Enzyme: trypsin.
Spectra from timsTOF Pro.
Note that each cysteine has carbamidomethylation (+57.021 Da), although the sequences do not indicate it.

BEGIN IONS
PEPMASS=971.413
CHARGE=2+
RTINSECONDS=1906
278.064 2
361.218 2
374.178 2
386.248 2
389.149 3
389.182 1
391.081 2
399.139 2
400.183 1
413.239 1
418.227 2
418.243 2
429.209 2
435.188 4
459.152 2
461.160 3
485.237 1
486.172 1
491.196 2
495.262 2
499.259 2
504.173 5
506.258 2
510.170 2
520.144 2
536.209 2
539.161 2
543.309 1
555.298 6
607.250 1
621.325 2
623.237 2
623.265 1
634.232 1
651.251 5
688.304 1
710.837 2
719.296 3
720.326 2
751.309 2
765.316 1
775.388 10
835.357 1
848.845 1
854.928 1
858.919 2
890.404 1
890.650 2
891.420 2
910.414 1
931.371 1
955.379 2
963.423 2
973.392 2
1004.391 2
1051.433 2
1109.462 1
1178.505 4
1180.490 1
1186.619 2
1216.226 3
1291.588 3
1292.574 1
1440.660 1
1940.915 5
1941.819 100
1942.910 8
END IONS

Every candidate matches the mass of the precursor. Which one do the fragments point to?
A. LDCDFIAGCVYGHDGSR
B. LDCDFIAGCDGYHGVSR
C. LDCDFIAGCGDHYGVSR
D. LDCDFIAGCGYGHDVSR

B: LDCDFIAGCDGYHGVSR.

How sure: firm, 99%
Peak annotations: 1941.819: p, 775.388: y7, 555.298: y5, 651.251: b5, 504.173: b4, 1178.505: y11, 389.149: b3, 1291.588: y12, 361.218: y3, 418.243: y4, 710.837: y13-H2O^2, 835.357: b7, 486.172: b4-H2O, 848.845: y15-NH3^2, 890.404: y8